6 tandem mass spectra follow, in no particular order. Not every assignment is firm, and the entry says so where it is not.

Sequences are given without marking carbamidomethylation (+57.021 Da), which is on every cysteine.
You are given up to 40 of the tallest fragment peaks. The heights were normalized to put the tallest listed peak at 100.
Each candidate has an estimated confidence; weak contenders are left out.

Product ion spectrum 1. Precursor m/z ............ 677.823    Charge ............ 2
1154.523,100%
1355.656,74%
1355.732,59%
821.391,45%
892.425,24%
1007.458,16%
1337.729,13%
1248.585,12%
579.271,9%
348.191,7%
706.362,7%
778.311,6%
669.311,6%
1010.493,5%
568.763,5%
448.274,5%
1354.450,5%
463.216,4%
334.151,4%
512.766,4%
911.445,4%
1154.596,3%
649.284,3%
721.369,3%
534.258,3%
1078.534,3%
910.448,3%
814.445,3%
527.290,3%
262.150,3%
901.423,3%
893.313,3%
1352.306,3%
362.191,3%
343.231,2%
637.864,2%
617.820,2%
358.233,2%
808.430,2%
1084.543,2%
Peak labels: {"y3": 448.274, "y5": 706.362, "y6": 821.391, "y7": 892.425, "y8": 1007.458, "y9": 1154.523, "b3": 348.191, "b4": 463.216, "b5": 534.258, "b6": 649.284, "b7": 778.311, "y9-H2O++": 568.763, "precursor-NH3++": 669.311}
Top candidate: SIFDADEEK[hydroxyisobutyryl]SK [0.80] or SIFDADEEKSK[hydroxyisobutyryl] [0.10]
Species: Mus musculus
Neutral mass: 1353.631 Da

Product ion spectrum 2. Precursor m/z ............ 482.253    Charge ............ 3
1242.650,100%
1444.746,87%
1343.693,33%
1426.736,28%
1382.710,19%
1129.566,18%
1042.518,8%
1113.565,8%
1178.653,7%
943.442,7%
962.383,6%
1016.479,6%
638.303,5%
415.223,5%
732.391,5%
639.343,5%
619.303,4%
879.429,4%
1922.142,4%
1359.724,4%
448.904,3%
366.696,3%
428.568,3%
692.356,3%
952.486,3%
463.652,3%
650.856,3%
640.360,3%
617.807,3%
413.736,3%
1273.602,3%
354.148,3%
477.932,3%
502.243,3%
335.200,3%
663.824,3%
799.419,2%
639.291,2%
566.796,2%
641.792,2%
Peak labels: {"y4": 619.303, "y5": 732.391, "y5++": 366.696, "y6": 879.429, "y7": 1016.479, "y8": 1129.566, "y9": 1242.650, "y10": 1343.693, "b7++": 413.736, "y7-CH4SO": 952.486, "y9-CH4SO": 1178.653, "precursor": 1444.746}
Top candidate: TTLLHM[Oxidation]LK[hydroxyisobutyryl]DDR [0.85]
Monoisotopic mass: 1443.7392 Da
Explained intensity: 65%
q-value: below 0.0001
Neutral mass: 1443.737 Da

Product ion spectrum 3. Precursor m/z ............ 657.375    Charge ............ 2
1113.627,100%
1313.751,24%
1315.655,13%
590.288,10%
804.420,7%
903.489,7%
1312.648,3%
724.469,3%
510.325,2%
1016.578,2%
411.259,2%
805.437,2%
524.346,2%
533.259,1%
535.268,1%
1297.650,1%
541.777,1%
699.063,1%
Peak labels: {"y5": 533.259, "y6": 590.288, "y7": 804.420, "y8": 903.489, "y9": 1016.578, "y10": 1113.627, "b4": 411.259, "b5": 510.325, "b6": 724.469, "internal PIVK[hydroxyisobutyryl]": 524.346}
Top candidate: TVPIVK[hydroxyisobutyryl]GGEATR [0.90]
Monoisotopic mass: 1312.7351 Da
Explained intensity: 75%
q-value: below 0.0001
Species: Mus musculus
Neutral mass: 1312.735 Da

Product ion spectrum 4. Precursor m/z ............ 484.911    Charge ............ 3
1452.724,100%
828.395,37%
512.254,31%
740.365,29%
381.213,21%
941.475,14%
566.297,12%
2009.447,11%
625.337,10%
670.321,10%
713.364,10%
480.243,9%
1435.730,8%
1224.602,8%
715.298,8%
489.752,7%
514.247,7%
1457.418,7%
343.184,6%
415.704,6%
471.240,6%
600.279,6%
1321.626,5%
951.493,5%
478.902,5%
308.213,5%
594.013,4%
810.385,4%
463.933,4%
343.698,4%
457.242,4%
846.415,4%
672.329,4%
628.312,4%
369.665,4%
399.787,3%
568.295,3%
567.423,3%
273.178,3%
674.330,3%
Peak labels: {"y3": 381.213, "y4": 512.254, "y5": 625.337, "y6": 740.365, "y9": 1224.602, "y10++": 670.321, "b4": 566.297, "b5": 713.364, "b6": 828.395, "b7": 941.475, "b7++": 471.240, "y10-H2O": 1321.626, "b6-H2O": 810.385, "precursor-H2O+++": 478.902, "precursor": 1452.724, "internal DHK[Lactyl]F": 600.279}
Top candidate: LDHK[Lactyl]FDLMYAK [0.90]
Monoisotopic mass: 1451.7119 Da
Explained intensity: 71%
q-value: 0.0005
Neutral mass: 1451.711 Da

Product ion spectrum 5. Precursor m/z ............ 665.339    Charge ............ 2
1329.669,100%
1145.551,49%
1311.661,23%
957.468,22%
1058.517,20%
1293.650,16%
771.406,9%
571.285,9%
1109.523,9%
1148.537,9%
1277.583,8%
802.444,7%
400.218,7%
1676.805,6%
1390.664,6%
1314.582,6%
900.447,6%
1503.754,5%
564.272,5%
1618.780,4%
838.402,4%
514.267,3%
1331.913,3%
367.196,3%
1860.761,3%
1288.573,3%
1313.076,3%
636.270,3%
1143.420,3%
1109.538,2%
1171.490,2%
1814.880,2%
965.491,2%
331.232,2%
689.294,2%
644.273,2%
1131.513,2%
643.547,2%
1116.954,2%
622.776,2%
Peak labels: {"y3": 367.196, "y4": 514.267, "y5": 571.285, "y6": 771.406, "y7": 900.447, "y8": 957.468, "y9": 1058.517, "y10": 1145.551, "y10-H2O++": 564.272, "precursor": 1329.669}
Top candidate: ALSTGEK[Lactyl]GFGYK [0.90]
Monoisotopic mass: 1328.6612 Da
Explained intensity: 60%
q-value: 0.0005
Species: Mus musculus
Neutral mass: 1328.663 Da

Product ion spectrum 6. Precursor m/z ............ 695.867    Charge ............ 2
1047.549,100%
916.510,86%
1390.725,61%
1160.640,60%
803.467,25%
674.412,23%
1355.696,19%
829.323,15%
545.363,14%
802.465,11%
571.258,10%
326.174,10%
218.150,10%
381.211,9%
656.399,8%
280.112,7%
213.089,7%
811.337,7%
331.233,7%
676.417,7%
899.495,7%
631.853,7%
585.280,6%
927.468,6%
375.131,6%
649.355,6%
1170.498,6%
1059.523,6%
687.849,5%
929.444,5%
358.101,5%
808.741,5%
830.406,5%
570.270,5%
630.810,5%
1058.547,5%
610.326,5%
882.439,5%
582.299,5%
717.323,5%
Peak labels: {"y2": 218.150, "y3": 331.233, "y4": 545.363, "y5": 674.412, "y6": 802.465, "y7": 916.510, "y8": 1047.549, "y9": 1160.640, "b6": 717.323, "y5-H2O": 656.399, "b2-H2O": 213.089, "b3-H2O": 326.174, "b5-H2O": 571.258, "precursor": 1390.725}
Top candidate: ETIMNQEK[hydroxyisobutyryl]LAK [0.90]
Monoisotopic mass: 1389.7174 Da
Explained intensity: 68%
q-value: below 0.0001
Species: Mus musculus
Neutral mass: 1389.719 Da

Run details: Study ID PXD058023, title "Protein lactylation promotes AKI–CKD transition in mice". Sample species: Mus musculus. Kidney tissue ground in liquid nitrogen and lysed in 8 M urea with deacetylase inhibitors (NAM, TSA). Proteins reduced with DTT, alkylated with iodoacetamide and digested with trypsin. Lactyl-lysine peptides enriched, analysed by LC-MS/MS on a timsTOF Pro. The proteins were cleaved with trypsin. Instrument | timsTOF Pro. Charge deconvolution was applied to those fragments whose charge was readable.